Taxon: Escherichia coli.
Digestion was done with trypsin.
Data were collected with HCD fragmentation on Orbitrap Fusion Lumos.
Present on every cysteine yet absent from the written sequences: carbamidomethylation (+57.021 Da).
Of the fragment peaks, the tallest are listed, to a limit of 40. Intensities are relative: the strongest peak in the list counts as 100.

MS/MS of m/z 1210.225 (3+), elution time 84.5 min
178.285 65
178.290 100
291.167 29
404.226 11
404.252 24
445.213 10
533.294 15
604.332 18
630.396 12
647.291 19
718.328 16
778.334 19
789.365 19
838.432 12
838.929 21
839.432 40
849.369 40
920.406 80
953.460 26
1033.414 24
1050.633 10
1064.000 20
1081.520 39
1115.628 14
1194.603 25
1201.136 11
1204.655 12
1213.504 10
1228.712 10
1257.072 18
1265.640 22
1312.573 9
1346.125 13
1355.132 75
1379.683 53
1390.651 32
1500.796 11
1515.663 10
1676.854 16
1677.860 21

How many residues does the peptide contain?
35 residues long.

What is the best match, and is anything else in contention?
#1 AMLEAMMAAPVGDDVYGDDPTVNALQDYAAELSGK (prob. 99%)

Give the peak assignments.
920.406 (b9) | 1355.132 (y26^2) | 1379.683 (y13) | 839.432 (y16^2+i) | 849.369 (b8) | 1081.520 (y10) | 1390.651 (y27^2) | 291.167 (y3) | 953.460 (y9) | 1194.603 (y11) | 404.252 (y4) | 1265.640 (y12) | 838.929 (y16^2) | 1677.860 (y16+i) | 1064.000 (y20^2) | 778.334 (b7) | 647.291 (b6) | 1257.072 (y24^2) | 604.332 (y6) | 1676.854 (y16) | 533.294 (y5) | 1346.125 (y26-H2O^2) | 838.432 (y8) | 445.213 (b4)

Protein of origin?
Low specificity L-threonine aldolase (ltaE, P58319), residues 15 to 49.

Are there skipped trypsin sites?
No, none.

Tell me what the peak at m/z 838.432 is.
m/z 838.432: y8, the last 8 residues (YAAELSGK), charge 1+.